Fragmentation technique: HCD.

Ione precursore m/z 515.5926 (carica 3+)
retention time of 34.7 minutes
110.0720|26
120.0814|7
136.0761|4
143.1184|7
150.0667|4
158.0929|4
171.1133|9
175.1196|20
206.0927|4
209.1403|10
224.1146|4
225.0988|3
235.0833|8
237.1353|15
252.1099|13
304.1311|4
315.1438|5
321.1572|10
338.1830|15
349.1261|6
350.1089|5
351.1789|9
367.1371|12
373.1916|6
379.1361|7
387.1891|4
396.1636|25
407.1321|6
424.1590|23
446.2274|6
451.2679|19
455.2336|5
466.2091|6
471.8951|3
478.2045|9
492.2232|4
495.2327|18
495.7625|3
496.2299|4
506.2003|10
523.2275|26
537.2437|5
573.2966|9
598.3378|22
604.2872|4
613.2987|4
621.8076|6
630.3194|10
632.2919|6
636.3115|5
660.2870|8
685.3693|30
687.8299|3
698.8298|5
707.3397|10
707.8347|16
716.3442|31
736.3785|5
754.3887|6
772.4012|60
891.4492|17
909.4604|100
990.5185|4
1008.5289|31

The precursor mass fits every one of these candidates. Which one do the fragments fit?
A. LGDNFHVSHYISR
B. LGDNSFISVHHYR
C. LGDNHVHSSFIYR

Select C (LGDNHVHSSFIYR). b and y ion matches: 7 for A, 8 for B and 17 for C.

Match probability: 99%
What each peak is: 110.0720 imm(H), 120.0814 imm(F), 136.0761 imm(Y), 143.1184 a2, 158.0929 y1-NH3, 171.1133 b2, 175.1196 y1, 209.1403 internal HV-CO, 224.1146 internal NH-CO, 225.0988 internal HS, 237.1353 internal HV, 252.1099 internal NH, 321.1572 y2-NH3, 338.1830 y2, 351.1789 internal NHV, 367.1371 internal DNH, 387.1891 b7(2+), 424.1590 internal GDNH, 446.2274 y7-H2O(2+), 451.2679 y3, 455.2336 y7(2+), 466.2091 internal DNHV, 495.7625 y8-H2O(2+), 537.2437 b5, 573.2966 y9(2+), 598.3378 y4, 621.8076 y10-NH3(2+), 630.3194 y10(2+), 636.3115 b6, 685.3693 y5, 687.8299 y11(2+), 707.3397 y12-H2O(2+), 707.8347 y12-NH3(2+), 716.3442 y12(2+), 754.3887 y6-H2O, 772.4012 y6, 891.4492 y7-H2O, 909.4604 y7, 990.5185 y8-H2O, 1008.5289 y8